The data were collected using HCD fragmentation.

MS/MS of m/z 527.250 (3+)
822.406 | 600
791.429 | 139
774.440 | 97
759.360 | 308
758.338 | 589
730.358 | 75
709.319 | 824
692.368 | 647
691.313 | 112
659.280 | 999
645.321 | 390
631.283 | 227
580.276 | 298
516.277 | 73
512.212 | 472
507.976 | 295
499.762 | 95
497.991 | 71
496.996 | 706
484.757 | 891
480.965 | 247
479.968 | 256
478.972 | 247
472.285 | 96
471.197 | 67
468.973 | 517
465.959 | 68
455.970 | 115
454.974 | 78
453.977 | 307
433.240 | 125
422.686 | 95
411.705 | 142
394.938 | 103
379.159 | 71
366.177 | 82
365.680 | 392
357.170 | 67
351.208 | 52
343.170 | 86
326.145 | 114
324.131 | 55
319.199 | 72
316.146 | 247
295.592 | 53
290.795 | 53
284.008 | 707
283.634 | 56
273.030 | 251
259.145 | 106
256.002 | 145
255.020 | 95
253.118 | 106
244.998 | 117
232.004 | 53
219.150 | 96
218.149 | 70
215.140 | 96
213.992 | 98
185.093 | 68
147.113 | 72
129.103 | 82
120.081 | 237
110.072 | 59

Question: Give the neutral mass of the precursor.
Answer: Take the m/z, subtract 1.00728, multiply what remains by 3, and you get 1578.728 Da.

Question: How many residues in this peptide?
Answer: 14 residues.

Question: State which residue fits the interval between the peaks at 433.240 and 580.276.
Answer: The spacing comes out at 147.036. That corresponds to methionine (M) with oxidation, residue mass 147.035.

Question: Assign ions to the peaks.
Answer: y1 at 147.113, y2 at 218.149, y3 at 319.199, y4 at 433.240, y5 at 580.276, y6 at 709.319, y7 at 822.406, y7(2+) at 411.705, b3 at 326.145, b5 at 512.212, b6 at 659.280, b7 at 758.338, b11(2+) at 631.283, y1-18 at 129.103, y5-64 at 516.277, y6-64 at 645.321, y6-18 at 691.313, internal-HAD at 324.131, internal-HADF at 471.197, H immonium at 110.072, F immonium at 120.081

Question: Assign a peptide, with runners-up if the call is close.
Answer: STHADFVLEM[Oxidation]NTAK (0.90)

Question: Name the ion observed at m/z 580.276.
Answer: m/z 580.276 is labelled y5, which refers to the last 5 residues (MNTAK), charge 1+.